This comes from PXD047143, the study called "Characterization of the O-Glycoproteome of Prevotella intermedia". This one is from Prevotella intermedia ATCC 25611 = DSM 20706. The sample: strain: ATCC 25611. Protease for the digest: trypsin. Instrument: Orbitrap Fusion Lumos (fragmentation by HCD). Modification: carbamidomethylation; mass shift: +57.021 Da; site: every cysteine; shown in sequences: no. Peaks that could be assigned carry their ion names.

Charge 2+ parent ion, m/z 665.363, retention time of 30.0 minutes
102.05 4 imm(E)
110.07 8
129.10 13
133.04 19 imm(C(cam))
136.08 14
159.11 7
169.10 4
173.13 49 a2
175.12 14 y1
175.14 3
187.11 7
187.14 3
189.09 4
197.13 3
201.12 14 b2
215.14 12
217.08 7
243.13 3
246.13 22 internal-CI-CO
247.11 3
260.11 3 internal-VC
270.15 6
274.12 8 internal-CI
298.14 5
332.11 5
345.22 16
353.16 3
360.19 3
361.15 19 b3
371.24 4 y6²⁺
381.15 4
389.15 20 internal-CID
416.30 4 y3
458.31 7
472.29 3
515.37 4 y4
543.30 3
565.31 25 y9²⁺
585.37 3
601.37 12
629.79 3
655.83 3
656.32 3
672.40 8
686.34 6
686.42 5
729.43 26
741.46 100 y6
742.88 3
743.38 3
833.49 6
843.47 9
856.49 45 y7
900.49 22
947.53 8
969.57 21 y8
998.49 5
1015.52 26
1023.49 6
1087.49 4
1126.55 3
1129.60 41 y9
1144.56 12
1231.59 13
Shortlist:
- TVCIDPEVIKR (99%)
Theoretical neutral mass: 1328.7122 Da
Intensity explained: 55%
Backbone bonds with an ion: 7 of 10
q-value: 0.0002
Precursor neutral mass: 1328.711 Da
Residues the ladder does not order: T1-V2, P6-E7, I9-K10